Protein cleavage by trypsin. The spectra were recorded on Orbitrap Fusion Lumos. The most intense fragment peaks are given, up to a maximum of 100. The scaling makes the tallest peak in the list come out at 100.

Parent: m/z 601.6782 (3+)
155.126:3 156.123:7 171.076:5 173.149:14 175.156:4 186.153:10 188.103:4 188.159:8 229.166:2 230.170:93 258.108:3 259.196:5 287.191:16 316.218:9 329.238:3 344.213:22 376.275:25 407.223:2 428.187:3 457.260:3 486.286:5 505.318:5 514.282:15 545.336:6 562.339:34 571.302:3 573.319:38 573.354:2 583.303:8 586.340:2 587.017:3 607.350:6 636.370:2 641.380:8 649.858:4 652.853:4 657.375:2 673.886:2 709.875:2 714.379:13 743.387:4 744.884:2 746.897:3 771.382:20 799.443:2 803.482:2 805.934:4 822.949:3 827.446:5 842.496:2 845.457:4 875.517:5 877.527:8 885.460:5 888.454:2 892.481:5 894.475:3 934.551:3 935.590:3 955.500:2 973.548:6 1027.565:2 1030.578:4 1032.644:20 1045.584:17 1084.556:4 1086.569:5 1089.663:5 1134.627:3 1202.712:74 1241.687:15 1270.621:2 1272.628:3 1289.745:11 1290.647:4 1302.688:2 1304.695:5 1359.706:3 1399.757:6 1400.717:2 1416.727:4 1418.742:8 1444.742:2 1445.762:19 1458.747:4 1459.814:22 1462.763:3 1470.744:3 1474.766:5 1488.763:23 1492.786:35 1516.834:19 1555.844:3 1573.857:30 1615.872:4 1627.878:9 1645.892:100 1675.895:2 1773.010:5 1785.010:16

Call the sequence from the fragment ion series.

Charge 3+ and m/z 601.6782 put the neutral mass of the precursor at 1802.013 Da.

The y series is read from the C-terminus and starts from water plus a proton (19.018):
y1 376.275: +357.257 = K(+229.16)
y2 505.318: +129.043 = E
y3 562.339: +57.021 = G
y? 1032.644: +470.305 = a stretch of undetermined residues
y? 1089.663: +57.019 = G
y? 1202.712: +113.049 = P(+15.99)
y? 1289.745: +87.033 = S
y? 1459.814: +170.069 = a stretch of undetermined residues
y? 1516.834: +57.020 = G
Remainder from the last y ion to MH+: 286.19 = G with the terminal +229.16

Beginning at a proton (1.007), read the b ions from the N-terminus:
b1 287.191: +286.184 = G with the terminal +229.16
b2 344.213: +57.022 = G
b3 457.260: +113.047 = P(+15.99)
b4 514.282: +57.022 = G
b? 771.382: +257.100 = a gap, perhaps A + W, or C(+57.02) + P, or E + Q
b? 1241.687: +470.305 = a stretch of undetermined residues
From the final b ion to the full peptide (MH+, water subtracted): 543.32 = a gap, perhaps K(+229.16) + W

So far the sequence reads [TMT6plex]-GGP[Oxidation]GSP[Oxidation]G[470.305 Da]GEK[TMT6plex], with masses in place of the unread parts.

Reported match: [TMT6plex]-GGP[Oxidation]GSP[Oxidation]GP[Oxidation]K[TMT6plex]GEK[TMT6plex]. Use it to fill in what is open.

470.305 Da is P[Oxidation]K[TMT6plex], whose residues add up to 470.306.
Calculated mass 1802.014 Da; observed 1802.013 Da.

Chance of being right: 0.90
Interpreted peaks: cleaved tag = 230.170 | y7 = 1202.712 | y3 = 562.339 | y1 = 376.275 | b2 = 344.213 | y10 = 1459.814 | b7 = 771.382 | y5 = 1032.644 | y11 = 1516.834 | b1 = 287.191 | b9 = 1241.687 | b4 = 514.282 | b11^2+ = 714.379 | y8 = 1289.745 | a2 = 316.218 | int. P[Oxidation]GP[Oxidation]K[TMT6plex] = 641.380 | b5-H2O = 583.303 | y6^2+ = 545.336 | a4 = 486.286 | y6 = 1089.663 | int. P[Oxidation]GP[Oxidation]K[TMT6plex]GE = 827.446 | y2 = 505.318 | a1 = 259.196 | a7 = 743.387 | b10^2+ = 649.858 | b3 = 457.260 | int. P[Oxidation]GS = 258.108 | int. P[Oxidation]K[TMT6plex]GE = 657.375 | y8-H2O^2+ = 636.370 | y9^2+ = 673.886